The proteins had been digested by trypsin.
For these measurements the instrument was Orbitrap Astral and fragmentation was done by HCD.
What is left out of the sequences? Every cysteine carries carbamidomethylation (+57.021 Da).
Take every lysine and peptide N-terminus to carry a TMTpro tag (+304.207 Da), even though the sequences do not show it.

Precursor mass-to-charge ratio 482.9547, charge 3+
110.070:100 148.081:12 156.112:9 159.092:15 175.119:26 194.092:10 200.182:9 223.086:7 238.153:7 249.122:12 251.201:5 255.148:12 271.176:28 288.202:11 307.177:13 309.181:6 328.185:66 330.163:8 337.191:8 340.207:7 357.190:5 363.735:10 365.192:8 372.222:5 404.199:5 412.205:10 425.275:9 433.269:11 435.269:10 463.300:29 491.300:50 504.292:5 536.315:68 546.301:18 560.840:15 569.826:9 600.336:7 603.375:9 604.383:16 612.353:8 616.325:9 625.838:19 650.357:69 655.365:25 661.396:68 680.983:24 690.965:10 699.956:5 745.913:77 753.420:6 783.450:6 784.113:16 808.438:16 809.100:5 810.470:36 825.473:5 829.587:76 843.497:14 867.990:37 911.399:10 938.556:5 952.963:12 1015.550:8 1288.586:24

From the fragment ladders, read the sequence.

The precursor at m/z 482.9547, charge 3+, has a neutral mass of 1445.842 Da.

We read the y series from the C-terminus, starting from water plus a proton (19.018):
y1 175.119: +156.101 = R
y2 288.202: +113.083 = L/I
y3 435.269: +147.067 = F
y4 536.315: +101.046 = T
y ion 843.497: +307.182 = a gap that this step does not resolve
Whole peptide (MH+) minus the last y ion: 603.35 = a gap consistent with L/I + W, after taking off the terminal +304.21

Here is the b series, read from the N-terminus and starting from a proton (1.007):
b1 491.300: +490.293 = W with the terminal +304.21
b2 604.383: +113.083 = L/I
b3 661.396: +57.013 = G

Given the precursor mass, the b ion at 661.396 and the y ion at 536.315 break bonds that are 250.15 apart: a gap consistent with H + L/I

Reading, N- to C-terminus: WLG{250.15}TFLR (unresolved stretches are given as masses). L stands for leucine or isoleucine, which have the same mass.

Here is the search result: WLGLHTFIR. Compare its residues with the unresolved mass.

The gap of 250.15 is LH, calculated 250.143.
Its calculated mass is 1445.847 Da, and the precursor gives 1445.842.

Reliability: very strong, 99%
Explained peaks:
110.070,imm H
159.092,imm W
175.119,y1
249.122,internal TF
271.176,y2-NH3
288.202,y2
328.185,y5-H2O 2+
337.191,y5 2+
435.269,y3
463.300,a1
491.300,b1
536.315,y4
604.383,b2
655.365,y5-H2O
661.396,b3
825.473,y7-H2O
843.497,y7
938.556,y8-H2O